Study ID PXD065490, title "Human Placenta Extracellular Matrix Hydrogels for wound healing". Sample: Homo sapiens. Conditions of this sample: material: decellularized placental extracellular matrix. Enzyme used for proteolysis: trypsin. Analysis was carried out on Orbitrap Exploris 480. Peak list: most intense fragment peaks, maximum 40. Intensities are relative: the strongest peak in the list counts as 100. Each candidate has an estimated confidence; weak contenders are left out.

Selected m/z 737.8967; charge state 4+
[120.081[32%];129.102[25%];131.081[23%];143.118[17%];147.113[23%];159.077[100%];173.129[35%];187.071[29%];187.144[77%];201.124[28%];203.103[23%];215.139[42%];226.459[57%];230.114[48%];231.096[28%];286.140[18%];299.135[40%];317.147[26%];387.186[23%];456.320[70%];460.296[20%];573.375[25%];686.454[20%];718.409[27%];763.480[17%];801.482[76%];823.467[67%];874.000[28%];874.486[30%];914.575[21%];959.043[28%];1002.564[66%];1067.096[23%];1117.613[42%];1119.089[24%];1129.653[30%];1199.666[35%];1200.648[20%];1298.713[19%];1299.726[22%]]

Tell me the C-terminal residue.
Lysine, K.

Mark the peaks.
159.077 (b2); 187.144 (int(LT-CO)); 456.320 (y4); 823.467 (y15(2+)); 1002.564 (y19(2+)); 230.114 (b3); 1117.613 (y21(2+)); 215.139 (int(LT)); 299.135 (b4-H2O); 173.129 (int(SI-CO)); 1199.666 (y11); 120.081 (imm(F)); 187.071 (int(DA)); 201.124 (int(SI)); 959.043 (y18(2+)); 874.000 (y16(2+)); 231.096 (int(TE)); 718.409 (y13(2+)); 317.147 (b4); 129.102 (y1-H2O); 203.103 (int(TE-CO)); 387.186 (int(ASID)); 1067.096 (y20(2+)); 147.113 (y1); 131.081 (a2); 1299.726 (y12 iso1); 1298.713 (y12); 286.140 (int(DAV)); 763.480 (y7)

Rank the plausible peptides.
1) TGASIDAVTESGLTPLHVASFMGHLPIVK: 99%

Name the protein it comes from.
Ankyrin-1 (ANK1, P16157), residues 393 to 421.

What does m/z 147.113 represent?
The ion y1 accounts for m/z 147.113: the last residue (K), charge 1+.

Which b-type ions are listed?
b2, b3 and b4.

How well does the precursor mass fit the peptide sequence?
+3.4 ppm, based on a calculated m/z of 737.8942.